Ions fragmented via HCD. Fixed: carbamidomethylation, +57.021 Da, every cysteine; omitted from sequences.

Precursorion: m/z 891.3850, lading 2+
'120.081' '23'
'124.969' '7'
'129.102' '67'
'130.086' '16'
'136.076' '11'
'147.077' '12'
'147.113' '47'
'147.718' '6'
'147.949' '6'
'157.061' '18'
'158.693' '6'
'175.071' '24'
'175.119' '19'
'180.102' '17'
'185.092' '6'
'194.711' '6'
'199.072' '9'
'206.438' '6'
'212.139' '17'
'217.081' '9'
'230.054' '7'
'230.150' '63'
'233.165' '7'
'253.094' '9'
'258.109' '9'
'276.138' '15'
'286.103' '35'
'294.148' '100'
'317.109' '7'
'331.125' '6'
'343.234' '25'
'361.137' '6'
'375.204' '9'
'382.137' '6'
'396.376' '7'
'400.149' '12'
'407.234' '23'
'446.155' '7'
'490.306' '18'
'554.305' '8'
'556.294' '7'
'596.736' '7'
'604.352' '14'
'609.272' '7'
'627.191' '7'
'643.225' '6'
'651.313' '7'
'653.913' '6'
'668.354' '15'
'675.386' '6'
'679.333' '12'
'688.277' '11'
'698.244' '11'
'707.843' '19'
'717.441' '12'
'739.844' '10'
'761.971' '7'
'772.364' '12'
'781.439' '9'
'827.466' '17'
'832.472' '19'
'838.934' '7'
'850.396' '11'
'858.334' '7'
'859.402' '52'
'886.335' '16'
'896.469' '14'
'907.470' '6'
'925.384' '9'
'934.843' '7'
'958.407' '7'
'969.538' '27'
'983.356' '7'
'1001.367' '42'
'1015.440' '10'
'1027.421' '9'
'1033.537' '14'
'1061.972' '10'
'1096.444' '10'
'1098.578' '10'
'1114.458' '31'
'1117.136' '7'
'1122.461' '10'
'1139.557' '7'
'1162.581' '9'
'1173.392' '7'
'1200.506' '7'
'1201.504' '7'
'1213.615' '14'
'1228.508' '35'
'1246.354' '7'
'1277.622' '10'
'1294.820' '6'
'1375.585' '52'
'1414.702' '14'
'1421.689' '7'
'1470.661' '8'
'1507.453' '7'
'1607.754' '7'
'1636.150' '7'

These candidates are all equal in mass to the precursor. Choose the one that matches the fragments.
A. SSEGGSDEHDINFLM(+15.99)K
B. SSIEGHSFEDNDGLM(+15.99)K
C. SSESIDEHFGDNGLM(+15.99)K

Best fit: A
b and y ions with a match: 11 for A, 5 for B and 6 for C.

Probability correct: 99%
Annotation: 120.081 F immonium, 129.102 y1-H2O, 130.086 y1-NH3, 147.077 a2, 147.113 y1, 157.061 b2-H2O, 175.071 b2, 230.150 y2-CH4SO, 276.138 y2-H2O, 286.103 b3-H2O, 294.148 y2, 317.109 internal-GGSD, 331.125 internal-SEGG, 343.234 y3-CH4SO, 361.137 b4, 375.204 internal-INF, 382.137 internal-DEH, 400.149 b5-H2O, 407.234 y3, 490.306 y4-CH4SO, 554.305 y4, 604.352 y5-CH4SO, 651.313 y5-NH3, 668.354 y5, 688.277 b13^2+, 739.844 y13^2+, 781.439 y6, 896.469 y7